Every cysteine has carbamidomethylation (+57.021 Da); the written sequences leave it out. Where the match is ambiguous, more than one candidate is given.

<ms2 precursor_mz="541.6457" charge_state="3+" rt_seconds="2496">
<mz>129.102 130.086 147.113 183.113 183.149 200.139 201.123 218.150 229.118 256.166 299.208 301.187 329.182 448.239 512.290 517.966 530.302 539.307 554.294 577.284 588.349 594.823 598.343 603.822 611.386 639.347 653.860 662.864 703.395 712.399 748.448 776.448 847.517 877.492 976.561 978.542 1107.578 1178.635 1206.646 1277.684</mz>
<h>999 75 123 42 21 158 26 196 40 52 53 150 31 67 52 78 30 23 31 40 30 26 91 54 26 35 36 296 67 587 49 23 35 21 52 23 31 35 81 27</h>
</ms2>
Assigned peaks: 147.113 -> y1 +K, 218.150 -> y2 +A, 448.239 -> y4 +TE, 577.284 -> y5 +E, 598.343 -> y10 2+, 662.864 -> y11 2+ +E, 712.399 -> y12 2+ +V, 776.448 -> y13 2+ +K, 517.966 -> y13 3+, 200.139 -> b2 +AK, 299.208 -> b3 +V, 588.349 -> b10 2+, 703.395 -> b12 2+ +TE, 129.102 -> y1-H2O, 130.086 -> y1-NH3, 201.123 -> y2-NH3, 329.182 -> y3-H2O, 653.860 -> y11-H2O 2+, 183.113 -> b2-NH3, 229.118 -> int(VE)
Candidate: AKVEILRHVETEAK - almost certain, 99%
Modifications: none | Formula: C71H123N21O22 | Theoretical neutral mass: 1621.9152 Da | Precursor error: +0.1 ppm | Bonds covered: 8 of 13 | Protein match: Unconventional myosin-Va isoform X1 (LOC113499869, A0A7E5W6V9) | Residues: 964-977 | Taxon: Trichoplusia ni | Observed mass: 1621.915 Da | Residues whose order the peaks leave open: I5-V9, T11-E12

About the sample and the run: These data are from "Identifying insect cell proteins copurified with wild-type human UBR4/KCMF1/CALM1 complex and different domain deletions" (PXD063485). Species sampled: Trichoplusia ni. Protease used: trypsin. Note that the data were acquired on Orbitrap Exploris 480 with HCD fragmentation.